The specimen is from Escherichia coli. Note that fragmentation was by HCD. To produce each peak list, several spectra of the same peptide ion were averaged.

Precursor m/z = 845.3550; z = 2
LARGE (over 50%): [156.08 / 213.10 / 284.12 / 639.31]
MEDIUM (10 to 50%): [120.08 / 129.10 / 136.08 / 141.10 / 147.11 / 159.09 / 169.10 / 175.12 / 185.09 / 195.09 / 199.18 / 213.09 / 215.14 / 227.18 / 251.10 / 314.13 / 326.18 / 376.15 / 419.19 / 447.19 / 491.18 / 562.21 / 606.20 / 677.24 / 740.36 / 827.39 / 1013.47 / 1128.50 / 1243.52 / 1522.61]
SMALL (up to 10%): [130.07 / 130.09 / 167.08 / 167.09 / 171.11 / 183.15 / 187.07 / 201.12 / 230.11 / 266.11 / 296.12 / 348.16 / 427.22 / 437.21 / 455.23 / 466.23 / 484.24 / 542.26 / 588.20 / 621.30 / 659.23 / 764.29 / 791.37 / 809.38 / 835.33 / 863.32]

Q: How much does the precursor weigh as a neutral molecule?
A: A neutral mass of 1688.695 Da follows from (m/z − 1.00728) × 2.

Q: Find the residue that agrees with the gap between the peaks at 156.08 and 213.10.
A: The gap equals 57.02 and corresponds to glycine (G), which has a residue mass of 57.02.

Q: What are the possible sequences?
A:
* APDYDDWSTPSELGH (prob. 99%)

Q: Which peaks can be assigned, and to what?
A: 136.08 Y immonium; 141.10 a2; 156.08 y1; 159.09 W immonium; 167.08 internal PS-H2O; 169.10 b2; 171.11 internal LG; 185.09 internal PS; 195.09 y2-H2O; 213.09 internal PD; 213.10 y2; 266.11 b3-H2O; 284.12 b3; 296.12 internal PSE-H2O; 314.13 internal PSE; 326.18 y3; 376.15 internal PDY; 419.19 a4; 427.22 internal PSEL; 437.21 y4-H2O; 447.19 b4; 455.23 y4; 484.24 internal PSELG; 491.18 internal PDYD; 542.26 y5; 562.21 b5; 606.20 internal PDYDD; 621.30 y6-H2O; 639.31 y6; 659.23 b6-H2O; 677.24 b6; 740.36 y7; 809.38 y8-H2O; 827.39 y8; 835.33 a7; 863.32 b7; 1013.47 y9; 1128.50 y10; 1243.52 y11